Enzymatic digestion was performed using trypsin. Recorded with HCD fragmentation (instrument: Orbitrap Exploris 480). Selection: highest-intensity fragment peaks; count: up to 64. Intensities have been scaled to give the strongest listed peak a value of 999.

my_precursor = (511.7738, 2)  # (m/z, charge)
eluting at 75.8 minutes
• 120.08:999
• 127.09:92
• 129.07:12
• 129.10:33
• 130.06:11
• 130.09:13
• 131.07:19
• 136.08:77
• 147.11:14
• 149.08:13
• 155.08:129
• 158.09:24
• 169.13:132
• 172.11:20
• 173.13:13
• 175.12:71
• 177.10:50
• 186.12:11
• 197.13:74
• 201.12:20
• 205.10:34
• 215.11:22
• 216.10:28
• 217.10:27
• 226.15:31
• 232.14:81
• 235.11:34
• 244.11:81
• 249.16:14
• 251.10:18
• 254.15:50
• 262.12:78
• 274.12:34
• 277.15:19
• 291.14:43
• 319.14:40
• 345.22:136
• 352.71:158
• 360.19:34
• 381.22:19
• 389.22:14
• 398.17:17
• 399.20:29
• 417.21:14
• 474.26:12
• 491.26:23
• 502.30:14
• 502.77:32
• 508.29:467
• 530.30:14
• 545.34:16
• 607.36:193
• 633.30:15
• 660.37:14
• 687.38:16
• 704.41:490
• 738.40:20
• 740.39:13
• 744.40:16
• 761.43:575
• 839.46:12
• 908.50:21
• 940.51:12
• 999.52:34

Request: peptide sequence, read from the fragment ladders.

The neutral mass calculated from the precursor m/z 511.7738 and charge 2+ is 1021.533 Da.

y ladder as read from the C-terminus, with water plus a proton (19.018) as the base:
y1 175.12: +156.10 = R
y2 232.14: +57.02 = G
y3 345.22: +113.08 = L/I
y4 508.29: +163.07 = Y
y5 607.36: +99.07 = V
y6 704.41: +97.05 = P
y7 761.43: +57.02 = G
y8 908.50: +147.07 = F
How far from the last y ion to MH+? 114.04 = tentatively N, or G + G

In the b series, reading runs from the N-terminus and begins at a proton (1.007):
b? 262.12: +261.11 = tentatively F + N, order unknown
b? 319.14: +57.02 = G

Together the steps give [114.04]FGPVYLGR, with each open stretch written as its mass. Each L may be isoleucine.

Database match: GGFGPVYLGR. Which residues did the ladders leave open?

- GG: calculated 114.043, observed 114.04
The whole peptide comes to 1021.535 Da, against 1021.533 measured.

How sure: 99%
What each peak is:
ion	m/z
imm(F)	120.08
GP-CO internal	127.09
imm(Y)	136.08
GP internal	155.08
y1-NH3	158.09
PV-CO internal	169.13
y1	175.12
GF-CO internal	177.10
PV internal	197.13
GF internal	205.10
y2-NH3	215.11
y2	232.14
b3-H2O	244.11
YL-CO internal	249.16
GPV internal	254.15
b3	262.12
YL internal	277.15
a4	291.14
b4	319.14
y3	345.22
y6^2+	352.71
PVY internal	360.19
y7^2+	381.22
GPVY internal	417.21
y4-NH3	491.26
p-H2O^2+	502.77
y4	508.29
PVYLG internal	530.30
y5	607.36
y6-NH3	687.38
y6	704.41
y7-NH3	744.40
y7	761.43
y8	908.50